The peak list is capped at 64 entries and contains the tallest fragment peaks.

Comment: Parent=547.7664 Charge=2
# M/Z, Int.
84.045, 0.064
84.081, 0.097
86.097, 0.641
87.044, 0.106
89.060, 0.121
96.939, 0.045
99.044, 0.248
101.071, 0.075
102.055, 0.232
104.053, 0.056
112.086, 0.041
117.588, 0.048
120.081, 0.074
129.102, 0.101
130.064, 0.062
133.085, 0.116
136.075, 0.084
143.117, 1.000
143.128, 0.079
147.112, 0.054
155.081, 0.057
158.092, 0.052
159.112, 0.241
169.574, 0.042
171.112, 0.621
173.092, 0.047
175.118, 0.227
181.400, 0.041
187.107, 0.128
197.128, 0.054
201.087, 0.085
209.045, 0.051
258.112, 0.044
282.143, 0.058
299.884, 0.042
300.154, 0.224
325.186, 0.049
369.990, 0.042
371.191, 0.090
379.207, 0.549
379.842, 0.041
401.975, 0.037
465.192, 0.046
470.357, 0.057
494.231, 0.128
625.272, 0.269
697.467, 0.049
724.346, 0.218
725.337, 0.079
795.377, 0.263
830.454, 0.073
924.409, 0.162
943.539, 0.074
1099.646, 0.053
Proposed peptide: GLEAVMDGFR
Match probability: 99%
Mods: none
Precursor mass error: -4.0 ppm
Share of listed intensity explained: 65%
Cleavages seen: 7 of 9
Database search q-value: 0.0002
Protein match: Adenosylhomocysteinase (ahcY, A0A0K2G8F8)
Location: 243-252
Precursor neutral mass: 1093.518 Da
Assignments: 84.05 = immonium E-H2O | 86.10 = immonium L/I | 102.06 = immonium E | 104.05 = immonium M | 112.09 = immonium R-NH3 | 120.08 = immonium F | 143.12 = a2 | 158.09 = y1-NH3 | 171.11 = b2 | 173.09 = EA-CO internal | 175.12 = y1 | 201.09 = EA internal | 282.14 = b3-H2O | 300.15 = b3 | 371.19 = b4 | 379.21 = y3 | 494.23 = y4 | 625.27 = y5 | 724.35 = y6 | 795.38 = y7

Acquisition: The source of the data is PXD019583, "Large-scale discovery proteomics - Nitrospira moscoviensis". Species sampled: Nitrospira moscoviensis. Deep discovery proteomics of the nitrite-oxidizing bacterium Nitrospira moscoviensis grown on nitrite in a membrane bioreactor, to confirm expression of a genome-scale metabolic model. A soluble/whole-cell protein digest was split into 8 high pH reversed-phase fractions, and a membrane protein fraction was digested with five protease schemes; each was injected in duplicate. The sample: run type: fraction series; strain: M-1; genome: NZ_CP011801.1; material: cells; medium: NOB mineral salts medium with nitrite; setting: membrane bioreactor, steady state; extract: soluble protein fraction, high pH reversed-phase fractionated; fraction: high pH fraction 5. The peptides result from digestion with trypsin. Acquired on Q Exactive.